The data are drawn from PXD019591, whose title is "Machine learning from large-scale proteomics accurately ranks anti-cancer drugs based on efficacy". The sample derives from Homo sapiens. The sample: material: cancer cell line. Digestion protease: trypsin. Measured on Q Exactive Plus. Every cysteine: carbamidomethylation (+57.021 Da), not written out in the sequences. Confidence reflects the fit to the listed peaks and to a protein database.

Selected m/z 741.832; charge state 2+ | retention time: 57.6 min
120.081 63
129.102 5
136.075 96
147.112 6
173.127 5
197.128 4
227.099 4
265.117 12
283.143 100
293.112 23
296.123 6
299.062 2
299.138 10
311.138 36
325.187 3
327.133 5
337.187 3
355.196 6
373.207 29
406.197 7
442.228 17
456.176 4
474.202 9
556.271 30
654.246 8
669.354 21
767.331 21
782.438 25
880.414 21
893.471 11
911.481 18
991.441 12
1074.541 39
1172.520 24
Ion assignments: y1 +K = 147.112 | y3 +PE = 373.207 | y5 +NS[Phospho] = 654.246 | y6 +L = 767.331 | y7 +I = 880.414 | y9 +YE = 1172.520 | b2 +FY = 311.138 | b3 +Y = 474.202 | y1-H2O = 129.102 | y3-H2O = 355.196 | y4-H3PO4 = 442.228 | y5-H3PO4 = 556.271 | y6-H3PO4 = 669.354 | y7-H3PO4 = 782.438 | y8-H3PO4 = 911.481 | y8-H2O = 991.441 | y9-H3PO4 = 1074.541 | a2 = 283.143 | internal-YE-CO = 265.117 | internal-YE = 293.112 | internal-YY-CO = 299.138 | internal-YY = 327.133 | internal-YEI = 406.197 | internal-YYE = 456.176 | immonium F = 120.081 | immonium Y = 136.075
Match: FYYEILNS[Phospho]PEK
Chance of being right: 0.99
Modified residues: phosphorylation on S8
Matched intensity: 94%
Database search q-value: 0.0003